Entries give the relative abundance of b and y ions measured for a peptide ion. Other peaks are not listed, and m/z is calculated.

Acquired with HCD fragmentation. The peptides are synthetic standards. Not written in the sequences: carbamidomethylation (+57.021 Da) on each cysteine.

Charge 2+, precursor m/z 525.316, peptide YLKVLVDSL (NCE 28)
-----
(132.1019,67) "y1"
(219.1339,100) "y2"
(277.1547,29) "b2"
(334.1609,17) "y3"
(358.7389,3) "b6++"
(405.2496,9) "b3"
(416.2524,12) "b7++"
(433.2293,7) "y4"
(459.7684,8) "b8++"
(504.3181,36) "b4"
(546.3134,5) "y5"
(617.4021,46) "b5"
(645.3818,3) "y6"
(716.4705,48) "b6"
(773.4767,77) "y7"
(831.4974,53) "b7"
(886.5608,16) "y8"
(918.5295,40) "b8"
-----

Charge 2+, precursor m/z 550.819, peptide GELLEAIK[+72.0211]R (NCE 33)
-----
(175.1190,17) "y1"
(187.0713,34) "b2"
(280.1818,1) "y4++"
(300.1554,35) "b3"
(375.2350,10) "y2"
(401.2451,1) "y6++"
(413.2395,3) "b4"
(488.3191,18) "y3"
(522.3084,1) "y8++"
(559.3562,50) "y4"
(613.3192,2) "b6"
(688.3988,100) "y5"
(801.4828,55) "y6"
(914.5670,15) "y7"
-----

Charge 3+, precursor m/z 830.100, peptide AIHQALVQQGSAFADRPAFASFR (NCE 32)
-----
(175.1190,12) "y1"
(322.1874,49) "y2"
(450.2459,24) "b4"
(476.2616,15) "y8++"
(521.2831,24) "b5"
(634.3671,15) "b6"
(721.8624,2) "y13++"
(733.4355,5) "b7"
(750.3731,12) "y14++"
(769.3915,41) "b15++"
(795.4148,12) "y7"
(814.4024,15) "y15++"
(878.4317,37) "y16++"
(927.9659,46) "y17++"
(951.5159,10) "y8"
(984.5079,56) "y18++"
(1020.0265,100) "y19++"
(1066.5428,2) "y9"
(1084.0558,66) "y20++"
(1152.5852,7) "y21++"
-----

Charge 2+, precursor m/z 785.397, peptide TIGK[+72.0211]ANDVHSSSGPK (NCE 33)
-----
(147.1128,49) "y1"
(215.1390,100) "b2"
(244.1656,14) "y2"
(272.1605,9) "b3"
(301.1870,9) "y3"
(436.2296,18) "b8++"
(1008.5109,54) "b9"
(1095.5430,65) "b10"
-----

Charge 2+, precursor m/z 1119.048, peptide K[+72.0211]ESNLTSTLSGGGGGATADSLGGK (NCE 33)
-----
(147.1128,22) "y1"
(261.1557,22) "y3"
(330.1660,80) "b2"
(461.2718,15) "y5"
(576.2988,44) "y6"
(596.2836,28) "y15++"
(933.4524,18) "b8"
(933.4636,18) "y11"
(1133.5685,100) "b10"
(1191.5601,46) "y15"
(1304.6328,13) "b13"
(1304.6440,13) "y16"
-----

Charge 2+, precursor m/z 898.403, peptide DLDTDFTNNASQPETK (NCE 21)
-----
(147.1128,3) "y1"
(229.1183,6) "b2"
(248.1605,9) "y2"
(344.1452,6) "b3"
(445.1929,8) "b4"
(474.2558,100) "y4"
(560.2198,9) "b5"
(602.3144,7) "y5"
(689.3464,14) "y6"
(707.2883,10) "b6"
(726.8337,5) "y13++"
(760.3835,7) "y7"
(784.3472,2) "y14++"
(808.3359,9) "b7"
(840.8892,2) "y15++"
(874.4265,8) "y8"
(922.3788,3) "b8"
(988.4694,14) "y9"
(1036.4218,4) "b9"
(1089.5171,21) "y10"
(1107.4589,9) "b10"
(1194.4910,4) "b11"
(1236.5854,12) "y11"
(1322.5496,17) "b12"
(1351.6124,7) "y12"
(1452.6602,3) "y13"
(1567.6870,2) "y14"
-----